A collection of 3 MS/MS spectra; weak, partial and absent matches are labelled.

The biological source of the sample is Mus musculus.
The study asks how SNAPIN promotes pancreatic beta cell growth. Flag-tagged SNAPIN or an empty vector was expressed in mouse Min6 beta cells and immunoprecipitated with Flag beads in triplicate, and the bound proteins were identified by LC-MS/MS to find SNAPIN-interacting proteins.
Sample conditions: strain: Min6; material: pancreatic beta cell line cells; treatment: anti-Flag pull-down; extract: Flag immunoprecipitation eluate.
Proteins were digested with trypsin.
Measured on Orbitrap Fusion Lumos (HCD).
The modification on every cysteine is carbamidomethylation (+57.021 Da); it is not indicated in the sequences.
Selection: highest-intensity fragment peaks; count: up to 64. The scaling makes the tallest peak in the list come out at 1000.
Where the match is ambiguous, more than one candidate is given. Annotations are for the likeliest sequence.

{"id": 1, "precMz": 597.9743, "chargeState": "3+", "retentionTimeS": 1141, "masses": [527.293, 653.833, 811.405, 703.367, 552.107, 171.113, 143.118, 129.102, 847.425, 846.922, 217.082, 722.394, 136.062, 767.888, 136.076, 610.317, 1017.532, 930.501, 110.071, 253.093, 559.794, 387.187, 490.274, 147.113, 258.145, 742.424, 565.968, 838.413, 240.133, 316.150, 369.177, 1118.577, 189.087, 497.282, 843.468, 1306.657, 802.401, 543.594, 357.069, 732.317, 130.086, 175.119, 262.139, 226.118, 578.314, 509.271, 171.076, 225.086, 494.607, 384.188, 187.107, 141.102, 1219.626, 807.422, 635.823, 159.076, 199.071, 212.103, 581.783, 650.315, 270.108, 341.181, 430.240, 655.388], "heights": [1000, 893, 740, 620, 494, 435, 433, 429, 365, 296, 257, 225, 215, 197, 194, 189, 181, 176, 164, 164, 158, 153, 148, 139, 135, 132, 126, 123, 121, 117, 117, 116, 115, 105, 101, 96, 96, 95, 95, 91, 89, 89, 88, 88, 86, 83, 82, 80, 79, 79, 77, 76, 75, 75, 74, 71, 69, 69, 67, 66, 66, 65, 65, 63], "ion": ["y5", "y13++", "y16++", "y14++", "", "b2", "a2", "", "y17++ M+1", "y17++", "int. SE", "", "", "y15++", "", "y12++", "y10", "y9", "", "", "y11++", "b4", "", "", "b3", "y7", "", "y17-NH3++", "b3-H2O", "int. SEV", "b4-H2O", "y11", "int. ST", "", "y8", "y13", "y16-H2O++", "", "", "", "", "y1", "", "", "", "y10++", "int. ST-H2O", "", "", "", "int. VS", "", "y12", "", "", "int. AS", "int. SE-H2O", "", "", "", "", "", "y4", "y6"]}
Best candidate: VASEVSTTSSTSKPPTGR
Posterior probability: 99%
Modifications: none | Mass error: +0.0 ppm | Explained intensity: 68% | Bonds covered: 15 of 17 | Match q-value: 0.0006

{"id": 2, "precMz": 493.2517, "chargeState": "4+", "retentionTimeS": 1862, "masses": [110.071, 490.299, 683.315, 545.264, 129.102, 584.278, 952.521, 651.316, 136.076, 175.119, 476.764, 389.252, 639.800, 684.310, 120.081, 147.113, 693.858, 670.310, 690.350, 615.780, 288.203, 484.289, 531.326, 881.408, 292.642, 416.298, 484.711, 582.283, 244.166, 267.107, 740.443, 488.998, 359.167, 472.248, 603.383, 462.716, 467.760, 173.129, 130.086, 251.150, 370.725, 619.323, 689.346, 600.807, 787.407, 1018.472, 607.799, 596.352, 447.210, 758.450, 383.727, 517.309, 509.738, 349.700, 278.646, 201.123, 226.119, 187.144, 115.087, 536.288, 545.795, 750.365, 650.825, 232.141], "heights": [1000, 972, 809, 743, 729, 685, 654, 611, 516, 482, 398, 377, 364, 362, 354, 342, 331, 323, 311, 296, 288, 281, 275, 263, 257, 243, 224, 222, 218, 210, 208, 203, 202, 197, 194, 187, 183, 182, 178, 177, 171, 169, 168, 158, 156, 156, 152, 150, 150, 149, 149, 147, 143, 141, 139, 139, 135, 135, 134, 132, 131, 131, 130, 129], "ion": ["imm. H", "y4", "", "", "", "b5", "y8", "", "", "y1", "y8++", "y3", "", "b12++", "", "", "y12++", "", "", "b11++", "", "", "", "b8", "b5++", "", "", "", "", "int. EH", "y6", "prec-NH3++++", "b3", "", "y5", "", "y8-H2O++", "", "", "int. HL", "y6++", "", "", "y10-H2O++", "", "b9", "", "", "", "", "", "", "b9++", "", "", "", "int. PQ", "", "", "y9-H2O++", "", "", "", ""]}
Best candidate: DSRPQPAEHPDHLTITR
Posterior probability: 99%
Modifications: none | Mass error: +0.6 ppm | Explained intensity: 45% | Bonds covered: 9 of 16 | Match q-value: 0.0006

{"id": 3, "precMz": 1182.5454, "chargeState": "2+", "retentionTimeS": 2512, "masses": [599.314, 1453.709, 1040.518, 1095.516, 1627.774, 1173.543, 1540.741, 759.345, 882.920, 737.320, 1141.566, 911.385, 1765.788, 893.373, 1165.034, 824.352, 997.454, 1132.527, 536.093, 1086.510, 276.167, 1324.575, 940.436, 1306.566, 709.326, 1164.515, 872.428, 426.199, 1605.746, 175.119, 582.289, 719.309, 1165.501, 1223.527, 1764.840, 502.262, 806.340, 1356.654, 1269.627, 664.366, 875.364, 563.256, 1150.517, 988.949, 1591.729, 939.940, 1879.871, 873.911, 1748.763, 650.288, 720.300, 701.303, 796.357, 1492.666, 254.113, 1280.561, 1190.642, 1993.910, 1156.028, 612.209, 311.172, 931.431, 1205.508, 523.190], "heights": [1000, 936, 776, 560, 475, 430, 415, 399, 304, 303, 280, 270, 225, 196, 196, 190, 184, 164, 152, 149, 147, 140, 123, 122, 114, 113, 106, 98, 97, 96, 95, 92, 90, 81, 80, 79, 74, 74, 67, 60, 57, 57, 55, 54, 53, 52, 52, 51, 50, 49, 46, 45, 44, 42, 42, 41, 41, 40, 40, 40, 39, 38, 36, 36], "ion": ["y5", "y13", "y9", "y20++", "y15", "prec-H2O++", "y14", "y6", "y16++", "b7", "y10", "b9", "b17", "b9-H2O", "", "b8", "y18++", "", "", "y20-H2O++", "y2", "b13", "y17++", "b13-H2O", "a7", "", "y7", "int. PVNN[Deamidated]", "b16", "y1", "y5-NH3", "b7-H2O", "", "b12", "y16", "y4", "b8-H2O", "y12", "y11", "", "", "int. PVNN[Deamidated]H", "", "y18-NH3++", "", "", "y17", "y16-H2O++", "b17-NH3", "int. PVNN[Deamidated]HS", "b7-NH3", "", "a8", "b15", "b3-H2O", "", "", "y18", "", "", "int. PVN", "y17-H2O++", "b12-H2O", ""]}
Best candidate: SSPVNN[Deamidated]HSSPSQTPALCPPETR
Posterior probability: 70%
Not ruled out: SSPVN[Deamidated]NHSSPSQTPALCPPETR, probability 30%